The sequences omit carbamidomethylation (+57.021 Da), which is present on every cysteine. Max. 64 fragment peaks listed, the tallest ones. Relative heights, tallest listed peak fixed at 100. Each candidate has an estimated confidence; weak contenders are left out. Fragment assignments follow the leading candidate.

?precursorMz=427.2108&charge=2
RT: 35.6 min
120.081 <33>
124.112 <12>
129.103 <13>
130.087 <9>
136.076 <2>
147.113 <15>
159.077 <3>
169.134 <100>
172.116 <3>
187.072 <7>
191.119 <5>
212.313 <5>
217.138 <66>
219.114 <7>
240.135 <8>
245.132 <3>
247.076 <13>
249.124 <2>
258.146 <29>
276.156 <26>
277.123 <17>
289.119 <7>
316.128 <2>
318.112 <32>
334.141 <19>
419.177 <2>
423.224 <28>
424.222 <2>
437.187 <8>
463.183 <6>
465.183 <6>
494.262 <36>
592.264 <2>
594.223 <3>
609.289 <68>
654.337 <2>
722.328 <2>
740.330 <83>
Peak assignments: y1 +K (147.113), y2 +E (276.156), y3 +F (423.224), y4 +A (494.262), y5 +D (609.289), y6 +M (740.330), b2 +IM (245.132), y1-H2O (129.103), y1-NH3 (130.087), y2-H2O (258.146), y5-NH3 (592.264), a2 (217.138), internal DA-CO (159.077), internal DA (187.072), internal AF-CO (191.119), internal AF (219.114), internal MD (247.076), internal MDA (318.112), internal DAF (334.141), internal DAFE (463.183), internal MDAF (465.183), immonium F (120.081)
Best hit: IMDAFEK, almost certain
Mods: none; Chemical formula: C38H60N8O12S; Calculated mass: 852.4051 Da; Mass error: +2.2 ppm; Source protein: Isoleucine--tRNA ligase (ileS, P0C123); Neutral mass: 852.407 Da; Stretches of unproven order: none

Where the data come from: Origin (species): Brucella abortus. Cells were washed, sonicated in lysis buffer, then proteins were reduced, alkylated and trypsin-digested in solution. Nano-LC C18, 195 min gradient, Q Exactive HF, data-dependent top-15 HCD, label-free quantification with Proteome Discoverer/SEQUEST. Conditions of this sample: strain: 104-M; material: cells. The digesting enzyme was trypsin.